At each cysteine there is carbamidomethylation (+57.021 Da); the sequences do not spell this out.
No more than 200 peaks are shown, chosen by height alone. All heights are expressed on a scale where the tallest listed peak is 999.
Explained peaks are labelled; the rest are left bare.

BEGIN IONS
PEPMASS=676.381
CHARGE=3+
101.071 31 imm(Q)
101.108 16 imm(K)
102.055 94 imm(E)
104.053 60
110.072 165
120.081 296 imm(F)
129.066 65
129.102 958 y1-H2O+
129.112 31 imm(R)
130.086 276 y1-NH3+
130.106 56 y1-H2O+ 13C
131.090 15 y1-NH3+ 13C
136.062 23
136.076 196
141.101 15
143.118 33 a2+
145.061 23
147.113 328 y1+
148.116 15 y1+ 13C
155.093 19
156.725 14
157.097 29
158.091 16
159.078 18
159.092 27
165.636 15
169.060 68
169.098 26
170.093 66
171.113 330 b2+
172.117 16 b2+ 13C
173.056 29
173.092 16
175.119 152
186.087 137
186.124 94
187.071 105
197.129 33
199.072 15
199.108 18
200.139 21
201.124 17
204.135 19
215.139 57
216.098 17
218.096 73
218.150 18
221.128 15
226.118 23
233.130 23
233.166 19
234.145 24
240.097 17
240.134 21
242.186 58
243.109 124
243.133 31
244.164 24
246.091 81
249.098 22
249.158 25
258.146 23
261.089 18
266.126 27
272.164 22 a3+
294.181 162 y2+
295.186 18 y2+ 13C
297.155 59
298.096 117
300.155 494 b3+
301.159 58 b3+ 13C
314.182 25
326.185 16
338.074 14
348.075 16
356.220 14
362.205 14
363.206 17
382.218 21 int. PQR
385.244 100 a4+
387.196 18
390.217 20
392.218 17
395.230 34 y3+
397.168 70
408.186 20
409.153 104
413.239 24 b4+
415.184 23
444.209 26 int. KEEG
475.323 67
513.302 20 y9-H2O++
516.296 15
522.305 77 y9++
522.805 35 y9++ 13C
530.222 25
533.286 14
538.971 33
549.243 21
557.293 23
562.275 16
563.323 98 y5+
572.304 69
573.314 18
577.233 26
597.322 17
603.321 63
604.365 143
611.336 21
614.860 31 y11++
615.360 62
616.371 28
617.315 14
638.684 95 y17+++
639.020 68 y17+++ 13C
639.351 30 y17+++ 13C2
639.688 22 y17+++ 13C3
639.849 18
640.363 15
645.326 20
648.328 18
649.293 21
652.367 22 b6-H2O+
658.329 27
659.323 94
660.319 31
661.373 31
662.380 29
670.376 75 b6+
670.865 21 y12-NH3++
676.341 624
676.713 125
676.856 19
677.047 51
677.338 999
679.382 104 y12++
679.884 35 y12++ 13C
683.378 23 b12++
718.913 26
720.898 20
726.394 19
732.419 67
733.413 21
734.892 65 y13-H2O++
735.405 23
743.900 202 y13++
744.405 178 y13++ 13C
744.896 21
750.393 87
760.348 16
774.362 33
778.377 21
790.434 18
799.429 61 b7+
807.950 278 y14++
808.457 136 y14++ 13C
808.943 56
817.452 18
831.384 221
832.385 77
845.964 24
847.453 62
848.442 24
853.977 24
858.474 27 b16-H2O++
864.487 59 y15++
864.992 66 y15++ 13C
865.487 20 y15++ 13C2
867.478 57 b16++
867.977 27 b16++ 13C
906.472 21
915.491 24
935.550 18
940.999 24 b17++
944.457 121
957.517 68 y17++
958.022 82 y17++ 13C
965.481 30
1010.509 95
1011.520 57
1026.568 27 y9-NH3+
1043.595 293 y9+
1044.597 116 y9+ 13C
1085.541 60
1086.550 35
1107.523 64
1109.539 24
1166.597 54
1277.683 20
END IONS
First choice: LGEIKEEGKPQRVPATFK, probability 99%
Molecular formula: C91H151N25O27; Cleavages seen: 13 of 17; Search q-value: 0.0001; From protein: 60S ribosomal protein L4-A (NCU03757, Q1K7B7); Location: 339-356; Species: Neurospora crassa

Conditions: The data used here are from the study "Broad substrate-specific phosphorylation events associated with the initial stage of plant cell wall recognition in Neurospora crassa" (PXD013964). The sample derives from Neurospora crassa. Conditions of this sample: strain: FGSC 2489; genotype: wild type; medium: Vogel's salts, pre-grown on 2% sucrose; treatment: glucomannodextrins; dose: 2 mM; time: 2 minute. Proteins were subjected to digestion with trypsin. Source instrument: Q Exactive.